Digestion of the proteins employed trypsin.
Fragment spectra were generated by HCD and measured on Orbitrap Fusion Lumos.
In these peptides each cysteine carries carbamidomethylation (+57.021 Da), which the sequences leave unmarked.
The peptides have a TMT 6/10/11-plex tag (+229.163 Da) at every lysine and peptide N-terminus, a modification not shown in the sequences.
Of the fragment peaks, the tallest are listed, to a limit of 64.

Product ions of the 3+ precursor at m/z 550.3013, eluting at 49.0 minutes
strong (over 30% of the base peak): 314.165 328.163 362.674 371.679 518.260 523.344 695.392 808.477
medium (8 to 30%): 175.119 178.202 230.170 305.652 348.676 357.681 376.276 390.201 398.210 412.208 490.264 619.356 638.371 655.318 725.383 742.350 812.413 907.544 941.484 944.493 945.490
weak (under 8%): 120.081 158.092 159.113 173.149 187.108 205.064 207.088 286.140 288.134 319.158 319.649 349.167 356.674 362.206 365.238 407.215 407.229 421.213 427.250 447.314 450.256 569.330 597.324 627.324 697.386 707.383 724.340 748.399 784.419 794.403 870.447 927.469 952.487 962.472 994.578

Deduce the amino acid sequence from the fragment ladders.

Precursor record: m/z 550.3013 | charge 3+ | neutral mass 1647.882 Da.

From the C-terminus, the y series, with water plus one proton (19.018) as its origin:
y1 376.276: +357.258 = K(+229.16)
y2 523.344: +147.068 = F
y3 638.371: +115.027 = D
y4 695.392: +57.021 = G
y5 808.477: +113.085 = L/I
y6 907.544: +99.067 = V
y7 994.578: +87.034 = S
Going from the last y ion to the whole peptide (MH+): 654.31 = a gap that this step does not resolve

b ladder, starting at 1.007 for a proton, read from the N-terminus:
b1 390.201: +389.194 = C(+57.02) with the terminal +229.16
b2 518.260: +128.059 = Q
b3 655.318: +137.058 = H
b4 742.350: +87.032 = S

Matched peptide: CQHSVLGDFK. Calculated mass: 1647.881 Da. Note that the steps do not separate L from I.

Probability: 0.99
Assignments:
| m/z | ion |
|---|---|
| 120.081 | immonium F |
| 159.113 | int. SV-CO |
| 187.108 | int. SV |
| 230.170 | whole tag |
| 286.140 | int. LGD |
| 319.158 | b3-H2O++ |
| 319.649 | b3-NH3++ |
| 328.163 | b3++ |
| 362.206 | a1 |
| 362.674 | b4-H2O++ |
| 371.679 | b4++ |
| 376.276 | y1 |
| 390.201 | b1 |
| 412.208 | b5-H2O++ |
| 421.213 | b5++ |
| 490.264 | a2 |
| 518.260 | b2 |
| 523.344 | y2 |
| 627.324 | a3 |
| 638.371 | y3 |
| 655.318 | b3 |
| 695.392 | y4 |
| 724.340 | b4-H2O |
| 742.350 | b4 |
| 808.477 | y5 |
| 907.544 | y6 |
| 994.578 | y7 |